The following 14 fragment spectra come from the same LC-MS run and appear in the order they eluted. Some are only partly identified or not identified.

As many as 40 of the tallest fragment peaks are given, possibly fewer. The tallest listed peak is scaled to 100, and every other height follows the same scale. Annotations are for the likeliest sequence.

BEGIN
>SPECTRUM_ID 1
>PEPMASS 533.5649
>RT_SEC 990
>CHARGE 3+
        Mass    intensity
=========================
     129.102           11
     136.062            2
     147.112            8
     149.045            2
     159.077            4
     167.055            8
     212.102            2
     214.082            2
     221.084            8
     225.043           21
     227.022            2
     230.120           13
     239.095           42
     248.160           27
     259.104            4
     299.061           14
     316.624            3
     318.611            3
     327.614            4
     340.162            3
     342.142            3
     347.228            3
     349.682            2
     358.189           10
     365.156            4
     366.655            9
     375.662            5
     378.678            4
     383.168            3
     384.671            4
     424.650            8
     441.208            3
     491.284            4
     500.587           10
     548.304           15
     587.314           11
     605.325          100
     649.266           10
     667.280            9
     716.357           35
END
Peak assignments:
ion	m/z
y1 +K	147.112
y2 +T	248.160
y3 +V	347.228
y5 +GS	491.284
y6 +G	548.304
y7 +G	605.325
b2 +AS	159.077
b4 +SH	383.168
y1-18	129.102
y7-18	587.314
y8-17	716.357
y8-18(2+)	358.189
b4-18	365.156
b7-98	667.280
b8-98(2+)	384.671
b8-18(2+)	424.650
int. GGGS	259.104
Top candidate: ASSHSS[Phospho]QTQGGGSVTK
Assignment confidence: weak, 45%
Lower-ranked matches: ASSHS[Phospho]SQTQGGGSVTK - weak, 40%; ASS[Phospho]HSSQTQGGGSVTK - very weak, 10%

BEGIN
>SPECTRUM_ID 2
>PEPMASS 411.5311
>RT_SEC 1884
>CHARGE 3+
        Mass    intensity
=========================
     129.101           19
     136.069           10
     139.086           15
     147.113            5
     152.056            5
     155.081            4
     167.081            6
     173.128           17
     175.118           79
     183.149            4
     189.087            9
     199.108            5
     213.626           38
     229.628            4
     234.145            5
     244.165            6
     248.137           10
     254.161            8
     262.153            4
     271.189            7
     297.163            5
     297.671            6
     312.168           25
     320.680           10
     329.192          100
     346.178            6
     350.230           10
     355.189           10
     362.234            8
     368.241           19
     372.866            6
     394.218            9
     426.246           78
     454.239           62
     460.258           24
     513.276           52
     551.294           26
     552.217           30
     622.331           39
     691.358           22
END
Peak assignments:
ion	m/z
y1 +R	175.118
y3 +PG	329.192
y4 +P	426.246
y4(2+)	213.626
y5 +S	513.276
b4	552.217
y3-17	312.168
y5-18(2+)	248.137
b4-98	454.239
b5-98	551.294
b6-98	622.331
b7-98(2+)	355.189
int. PG	155.081
Top candidate: S[Phospho]LRDPASPPGR
Assignment confidence: very strong, 99%
Formula: C48H82N17O19P; Mass error: +0.3 ppm; Matched intensity: 68%; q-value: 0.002; Stretches of unproven order: S1-D4, P5-A6, P9-G10

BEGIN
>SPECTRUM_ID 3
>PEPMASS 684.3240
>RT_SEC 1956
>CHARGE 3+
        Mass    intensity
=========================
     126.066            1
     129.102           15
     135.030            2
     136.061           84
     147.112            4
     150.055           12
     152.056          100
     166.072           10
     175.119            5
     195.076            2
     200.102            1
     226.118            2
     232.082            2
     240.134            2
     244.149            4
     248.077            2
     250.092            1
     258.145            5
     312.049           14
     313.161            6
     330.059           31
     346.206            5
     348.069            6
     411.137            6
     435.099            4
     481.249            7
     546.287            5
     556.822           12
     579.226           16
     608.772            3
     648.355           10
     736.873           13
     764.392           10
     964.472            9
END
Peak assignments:
ion	m/z
y1 +K	147.112
y3 +AQ	346.206
y5 +AE	546.287
y7 +FA	764.392
y9 +EA	964.472
y14(2+)	736.873
b3 +SRS[Phospho]	411.137
b5 +PA	579.226
b11(2+)	608.772
y1-18	129.102
y2-17	258.145
b3-98	313.161
b5-98	481.249
Top candidate: SRS[Phospho]PAPPADKEAFAAEAQK
Assignment confidence: moderate, 75%
Lower-ranked matches: S[Phospho]RSPAPPADKEAFAAEAQK - very weak, 15%

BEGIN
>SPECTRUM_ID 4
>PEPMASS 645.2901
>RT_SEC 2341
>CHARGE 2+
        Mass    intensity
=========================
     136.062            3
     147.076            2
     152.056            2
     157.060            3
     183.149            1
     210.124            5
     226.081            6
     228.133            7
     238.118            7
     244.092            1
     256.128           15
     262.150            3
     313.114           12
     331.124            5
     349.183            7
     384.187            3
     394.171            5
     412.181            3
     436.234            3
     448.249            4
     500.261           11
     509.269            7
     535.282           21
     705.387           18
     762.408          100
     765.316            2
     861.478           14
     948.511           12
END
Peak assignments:
ion	m/z
y2 +SR	262.150
y3 +S	349.183
y4 +V	448.249
y5 +S	535.282
y7 +GL	705.387
y8 +G	762.408
y9 +V	861.478
y10 +S	948.511
y11-98(2+)	509.269
b2-18	157.060
b3-98	244.092
b4-98	331.124
a2	147.076
int. GGL	228.133
Top candidate: SSS[Phospho]SVGGLSVSSR
Assignment confidence: weak, 50%
Lower-ranked matches: SS[Phospho]SSVGGLSVSSR - very weak, 25%; S[Phospho]SSSVGGLSVSSR - very weak, 20%

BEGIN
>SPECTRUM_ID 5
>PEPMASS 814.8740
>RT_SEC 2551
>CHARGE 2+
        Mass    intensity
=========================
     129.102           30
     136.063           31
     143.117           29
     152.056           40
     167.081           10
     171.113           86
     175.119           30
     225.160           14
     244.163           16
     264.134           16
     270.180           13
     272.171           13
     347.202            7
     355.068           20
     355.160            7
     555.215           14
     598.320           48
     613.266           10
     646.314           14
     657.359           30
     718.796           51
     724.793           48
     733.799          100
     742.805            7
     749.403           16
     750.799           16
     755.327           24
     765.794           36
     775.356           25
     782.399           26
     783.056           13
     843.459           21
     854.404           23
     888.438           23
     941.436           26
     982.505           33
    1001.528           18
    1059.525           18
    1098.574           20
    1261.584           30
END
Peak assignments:
ion	m/z
y2 +PK	244.163
y5 +SGS[Phospho]	555.215
y7 +SL	755.327
y8 +V	854.404
y9 +S	941.436
b2 +VA	171.113
b3 +V	270.180
b8	775.356
y1-18	129.102
y7-98	657.359
y9-98	843.459
y11-98	1059.525
y13-98	1261.584
a2	143.117
Top candidate: VAVSDSESVSLSGS[Phospho]PK
Assignment confidence: strong, 85%
Lower-ranked matches: VAVSDSESVSLS[Phospho]GSPK - very weak, 15%
Formula: C64H110N17O30P; Mass error: -0.5 ppm; Matched intensity: 37%; Stretches of unproven order: V1-A2, S4-E7, S10-L11, S12-S14, P15-K16

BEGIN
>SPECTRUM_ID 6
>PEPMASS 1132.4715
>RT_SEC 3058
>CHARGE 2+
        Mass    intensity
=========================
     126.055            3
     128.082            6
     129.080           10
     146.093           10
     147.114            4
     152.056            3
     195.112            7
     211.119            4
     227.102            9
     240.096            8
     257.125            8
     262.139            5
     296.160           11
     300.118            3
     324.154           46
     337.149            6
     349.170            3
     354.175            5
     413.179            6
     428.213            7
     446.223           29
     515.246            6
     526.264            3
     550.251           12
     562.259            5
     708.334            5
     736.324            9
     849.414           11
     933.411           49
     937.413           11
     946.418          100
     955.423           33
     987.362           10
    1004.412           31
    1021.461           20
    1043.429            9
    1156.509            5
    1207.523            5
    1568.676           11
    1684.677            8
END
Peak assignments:
ion	m/z
y1 +K	147.114
y2 +D	262.139
y3 +S	349.170
y4 +P	446.223
y9	987.362
y15	1684.677
y18(2+) +PPE	1004.412
b2 +QQ	257.125
b3 +P	354.175
y4-18	428.213
y5-98	515.246
y18-98(2+)	955.423
b2-17	240.096
b3-17	337.149
b5-18	562.259
int. PSD	300.118
int. PPE	324.154
int. PEW	413.179
int. PEWI	526.264
int. PPEPE	550.251
int. PPEPEW	736.324
Top candidate: QQPPEPEWIGDGESTS[Phospho]PSDK
Assignment confidence: strong, 85%
Lower-ranked matches: another sequence or form - very weak, 15%
Formula: C93H139N24O40P; Mass error: -1.5 ppm; Matched intensity: 46%; Stretches of unproven order: P4-E5, P6-D11, G12-S16

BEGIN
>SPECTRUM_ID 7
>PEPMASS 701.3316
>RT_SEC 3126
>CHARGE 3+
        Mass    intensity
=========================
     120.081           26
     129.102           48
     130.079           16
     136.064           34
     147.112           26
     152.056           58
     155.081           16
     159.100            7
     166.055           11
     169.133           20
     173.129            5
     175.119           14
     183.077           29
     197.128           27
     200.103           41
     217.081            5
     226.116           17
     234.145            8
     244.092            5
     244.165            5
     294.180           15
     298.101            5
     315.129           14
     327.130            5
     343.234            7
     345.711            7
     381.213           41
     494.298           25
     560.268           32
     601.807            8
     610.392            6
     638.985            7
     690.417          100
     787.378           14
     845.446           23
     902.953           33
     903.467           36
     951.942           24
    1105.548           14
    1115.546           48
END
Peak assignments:
ion	m/z
y1 +K	147.112
y2 +F	294.180
y3 +S	381.213
y4 +I	494.298
y6 +PV	690.417
y6(2+)	345.711
y17(2+)	951.942
b2 +AQ	200.103
b3 +D	315.129
y1-18	129.102
y16-98(2+)	845.446
y17-98(2+)	902.953
b2-17	183.077
b3-17	298.101
int. VP-28	169.133
int. VP	197.128
int. DT	217.081
int. QD	244.092
immonium F	120.081
Top candidate: AQDTISRGSDDS[Phospho]VPVISFK
Assignment confidence: very weak, 30%
Lower-ranked matches: AQDTISRGS[Phospho]DDSVPVISFK - very weak, 30%; AQDTIS[Phospho]RGSDDSVPVISFK - very weak, 25%; another sequence or form - very weak, 15%

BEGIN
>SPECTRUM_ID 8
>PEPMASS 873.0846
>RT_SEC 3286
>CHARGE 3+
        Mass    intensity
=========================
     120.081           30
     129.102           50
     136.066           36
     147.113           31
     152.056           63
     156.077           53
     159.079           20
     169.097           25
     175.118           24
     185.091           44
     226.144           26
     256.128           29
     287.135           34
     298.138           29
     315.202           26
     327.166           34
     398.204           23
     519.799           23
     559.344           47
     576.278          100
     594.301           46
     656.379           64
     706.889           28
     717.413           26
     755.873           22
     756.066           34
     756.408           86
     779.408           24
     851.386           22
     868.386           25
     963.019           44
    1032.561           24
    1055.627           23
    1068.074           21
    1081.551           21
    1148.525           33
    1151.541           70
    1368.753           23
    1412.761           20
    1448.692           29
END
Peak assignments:
ion	m/z
y1 +K	147.113
y5	559.344
y7 +SA	717.413
b2 +TG	159.079
b3 +Q	287.135
y1-18	129.102
y10-17(2+)	519.799
y13-98	1368.753
y21-98(2+)	1081.551
int. SAP	256.128
immonium F	120.081
Top candidate: TGQAGSLSGS[Phospho]PKPFS[Phospho]PQLSAPITTK
Assignment confidence: weak, 45%
Lower-ranked matches: TGQAGSLS[Phospho]GSPKPFS[Phospho]PQLSAPITTK - very weak, 20%; TGQAGS[Phospho]LSGSPKPFS[Phospho]PQLSAPITTK - very weak, 20%; another sequence or form - very weak, 15%

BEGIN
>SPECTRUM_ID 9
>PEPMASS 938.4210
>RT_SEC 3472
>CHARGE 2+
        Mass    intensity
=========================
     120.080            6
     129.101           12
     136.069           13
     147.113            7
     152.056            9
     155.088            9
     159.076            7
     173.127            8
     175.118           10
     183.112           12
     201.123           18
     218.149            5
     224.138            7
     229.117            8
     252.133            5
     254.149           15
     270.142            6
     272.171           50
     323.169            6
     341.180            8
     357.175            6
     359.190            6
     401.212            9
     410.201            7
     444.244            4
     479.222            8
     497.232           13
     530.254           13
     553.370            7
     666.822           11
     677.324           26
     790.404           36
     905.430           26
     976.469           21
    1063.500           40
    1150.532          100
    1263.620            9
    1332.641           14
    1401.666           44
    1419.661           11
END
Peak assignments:
ion	m/z
y1 +R	175.118
y2 +P	272.171
y3 +E	401.212
y4 +E	530.254
y5 +F	677.324
y6 +L	790.404
y7 +D	905.430
y8 +A	976.469
y9 +S	1063.500
y10 +S	1150.532
y11 +I	1263.620
b2 +LS	201.123
b4 +AS	359.190
y12-98	1332.641
y12-98(2+)	666.822
y13-98	1419.661
b2-18	183.112
b3-18	254.149
b4-18	341.180
a2	173.127
int. SA	159.076
int. DL	229.117
immonium F	120.080
Top candidate: LSASSS[Phospho]ISSADLFEEPR
Assignment confidence: strong, 95%
Formula: C76H123N20O33P; Mass error: -1.3 ppm; Matched intensity: 73%; Stretches of unproven order: L1-S2, A3-S4, S5-S6

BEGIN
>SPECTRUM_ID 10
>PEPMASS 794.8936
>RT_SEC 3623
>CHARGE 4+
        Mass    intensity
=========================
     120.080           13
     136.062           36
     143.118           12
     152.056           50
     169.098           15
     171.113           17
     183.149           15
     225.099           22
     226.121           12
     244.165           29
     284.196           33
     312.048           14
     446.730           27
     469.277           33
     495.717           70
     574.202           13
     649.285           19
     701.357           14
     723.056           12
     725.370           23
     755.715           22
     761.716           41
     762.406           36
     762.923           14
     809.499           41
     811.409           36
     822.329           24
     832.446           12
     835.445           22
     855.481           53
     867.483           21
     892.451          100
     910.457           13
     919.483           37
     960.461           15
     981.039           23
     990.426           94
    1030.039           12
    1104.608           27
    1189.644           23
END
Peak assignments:
ion	m/z
y2 +PK	244.165
y4 +PQ	469.277
y9	990.426
y9(2+)	495.717
b2 +GL	171.113
b3 +L	284.196
b8	809.499
b16(2+)	811.409
b20(2+)	1030.039
y9-98	892.451
y9-98(2+)	446.730
b11-98	1104.608
b18-98(2+)	867.483
a2	143.118
int. PA	169.098
Top candidate: GLLAQGLRPES[Phospho]PPPAGPLLNGAPAGES[Phospho]PQPK
Assignment confidence: strong, 90%
Formula: C134H220N38O47P2; Mass error: -0.5 ppm; Matched intensity: 49%; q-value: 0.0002; Stretches of unproven order: G1-L2, A4-R8, P9-G16, P17-N20, G21-A22, P23-S27, P28-Q29, P30-K31

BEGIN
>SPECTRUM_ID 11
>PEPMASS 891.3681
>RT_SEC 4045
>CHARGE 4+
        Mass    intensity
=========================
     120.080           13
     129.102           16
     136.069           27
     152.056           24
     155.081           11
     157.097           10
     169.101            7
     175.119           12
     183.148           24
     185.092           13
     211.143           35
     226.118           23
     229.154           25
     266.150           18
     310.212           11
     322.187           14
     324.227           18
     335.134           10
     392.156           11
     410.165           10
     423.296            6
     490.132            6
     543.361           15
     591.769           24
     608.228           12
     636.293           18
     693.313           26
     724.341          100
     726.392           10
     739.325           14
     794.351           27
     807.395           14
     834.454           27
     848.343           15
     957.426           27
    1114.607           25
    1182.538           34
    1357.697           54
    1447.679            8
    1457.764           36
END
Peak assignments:
ion	m/z
y1 +R	175.119
y5	636.293
y6 +G	693.313
y7 +T	794.351
y8 +Y	957.426
y10 +PQ	1182.538
y10(2+)	591.769
y13 +PPA	1447.679
y13(2+)	724.341
b5-98	410.165
b5-18	490.132
b8-98	739.325
a2	155.081
int. PPA	266.150
immonium F	120.080
Top candidate: [Gln->pyro-Glu]-QAS[Phospho]TGSELC[Carbamidomethyl]SPSPGSGSFGEEPPAPQYTGPFC[Carbamidomethyl]GR
Assignment confidence: very weak, 30%
Lower-ranked matches: [Gln->pyro-Glu]-QAST[Phospho]GSELC[Carbamidomethyl]SPSPGSGSFGEEPPAPQYTGPFC[Carbamidomethyl]GR - very weak, 20%; [Gln->pyro-Glu]-QASTGSELC[Carbamidomethyl]SPS[Phospho]PGSGSFGEEPPAPQYTGPFC[Carbamidomethyl]GR - very weak, 15%; [Gln->pyro-Glu]-QASTGSELC[Carbamidomethyl]S[Phospho]PSPGSGSFGEEPPAPQYTGPFC[Carbamidomethyl]GR - very weak, 10%; another sequence or form - very weak, 25%
Probable co-eluting peptide: LPIVNEDDELVAIIAR (2+, m/z 890.50): b2 211.143, b3 324.227, b4 423.296, y5 543.361, y10 1114.607, y12 1357.697

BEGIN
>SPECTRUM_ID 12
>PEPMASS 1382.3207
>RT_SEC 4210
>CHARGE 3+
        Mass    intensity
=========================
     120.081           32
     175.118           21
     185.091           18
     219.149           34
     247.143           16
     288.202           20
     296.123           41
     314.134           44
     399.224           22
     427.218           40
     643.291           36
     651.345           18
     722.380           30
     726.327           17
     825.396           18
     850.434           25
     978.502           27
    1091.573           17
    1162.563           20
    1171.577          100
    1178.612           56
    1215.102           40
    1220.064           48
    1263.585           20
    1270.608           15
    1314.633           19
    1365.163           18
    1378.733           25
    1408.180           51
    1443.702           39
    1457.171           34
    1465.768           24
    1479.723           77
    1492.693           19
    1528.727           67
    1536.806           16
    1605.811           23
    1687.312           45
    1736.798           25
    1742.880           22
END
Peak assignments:
ion	m/z
y1 +R	175.118
y2 +L	288.202
y5 +FSE	651.345
y6 +A	722.380
y7 +Q	850.434
y8 +Q	978.502
y9 +L	1091.573
y10 +S	1178.612
y12 +SL	1378.733
y13 +S	1465.768
y14 +A	1536.806
y29(2+)	1528.727
y33(2+)	1736.798
b2 +VF	247.143
y15-98	1605.811
y16-98	1742.880
y22-98(2+)	1171.577
y23-98(2+)	1215.102
y25-98(2+)	1314.633
y26-98(2+)	1365.163
y29-98(2+)	1479.723
a2	219.149
int. PS	185.091
int. PSE-18	296.123
int. PSE	314.134
int. PSEI	427.218
int. PSEITD	643.291
immonium F	120.081
Top candidate: VFPSEITDTVAASTAQSPGMNLSHS[Phospho]ASSLSLQQAFSELR
Assignment confidence: strong, 90%
Lower-ranked matches: VFPSEITDTVAASTAQSPGMNLS[Phospho]HSASSLSLQQAFSELR - very weak, 5%
Formula: C174H279N48O65PS; Mass error: -1.4 ppm; Matched intensity: 73%; Stretches of unproven order: V1-F2, P3-I6, T7-V10, A11-S25, S28-L29, F35-E37

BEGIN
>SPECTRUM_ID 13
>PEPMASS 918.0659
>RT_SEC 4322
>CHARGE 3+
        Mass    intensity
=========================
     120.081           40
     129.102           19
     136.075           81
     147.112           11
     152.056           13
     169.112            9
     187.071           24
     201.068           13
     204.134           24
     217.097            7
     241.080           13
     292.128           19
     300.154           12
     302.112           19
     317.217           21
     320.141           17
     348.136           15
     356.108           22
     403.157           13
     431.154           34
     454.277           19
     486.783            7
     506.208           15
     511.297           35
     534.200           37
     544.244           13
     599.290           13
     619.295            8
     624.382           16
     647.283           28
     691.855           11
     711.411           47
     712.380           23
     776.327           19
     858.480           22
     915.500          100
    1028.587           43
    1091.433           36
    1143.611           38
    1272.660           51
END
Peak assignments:
ion	m/z
y1 +K	147.112
y2 +G	204.134
y3 +L	317.217
y4 +H	454.277
y5 +G	511.297
y6 +L	624.382
y7 +S	711.411
y8 +F	858.480
y9 +G	915.500
y10 +L	1028.587
y11 +D	1143.611
y12 +E	1272.660
y1-18	129.102
y13-18(2+)	691.855
b2-98	201.068
b3-98	348.136
b5-98	534.200
b6-98	647.283
b7-98	776.327
b10-98	1091.433
int. GE	187.071
int. YQ	292.128
int. GEI	300.154
immonium F	120.081
immonium Y	136.075
Top candidate: MS[Phospho]FGEIEEDAYQEDLGFSLGHLGK
Assignment confidence: very strong, 99%
Formula: C118H175N28O44PS; Mass error: -0.6 ppm; Matched intensity: 78%; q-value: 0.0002; Stretches of unproven order: M1-Q12

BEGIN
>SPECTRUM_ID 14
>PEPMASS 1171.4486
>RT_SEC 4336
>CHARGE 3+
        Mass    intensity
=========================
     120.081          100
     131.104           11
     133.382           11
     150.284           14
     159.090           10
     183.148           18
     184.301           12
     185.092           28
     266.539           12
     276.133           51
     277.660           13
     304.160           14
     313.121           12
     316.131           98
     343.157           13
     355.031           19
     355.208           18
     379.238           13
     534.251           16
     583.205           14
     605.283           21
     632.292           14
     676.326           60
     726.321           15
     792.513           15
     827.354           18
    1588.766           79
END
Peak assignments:
ion	m/z
y2 +ER	304.160
y4 +TE	534.251
y5 +A	605.283
y6 +A	676.326
b2 +[Acetyl]-AA	185.092
b3 +M	316.131
immonium F	120.081
Top candidate: [Acetyl]-AAMAPGGS[Phospho]GSGGGVNPFLSDS[Phospho]DEDDDEVAATEER
Assignment confidence: very weak, 10%
Lower-ranked matches: [Acetyl]-AAMAPGGS[Phospho]GSGGGVNPFLS[Phospho]DSDEDDDEVAATEER - very weak, 10%; [Acetyl]-AAMAPGGSGS[Phospho]GGGVNPFLSDS[Phospho]DEDDDEVAATEER - very weak, 10%; [Acetyl]-AAMAPGGSGS[Phospho]GGGVNPFLS[Phospho]DSDEDDDEVAATEER - very weak, 10%; another sequence or form - weak, 60%

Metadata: The sample was prepared from Homo sapiens. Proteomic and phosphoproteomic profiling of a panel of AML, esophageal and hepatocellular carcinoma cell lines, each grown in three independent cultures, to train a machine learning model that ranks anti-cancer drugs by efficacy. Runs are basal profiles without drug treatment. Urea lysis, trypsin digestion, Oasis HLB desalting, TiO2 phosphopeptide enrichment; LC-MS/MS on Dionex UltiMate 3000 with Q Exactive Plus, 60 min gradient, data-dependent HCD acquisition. Experimental condition: material: cancer cell line. Proteins were proteolysed with trypsin. Recorded on Q Exactive Plus.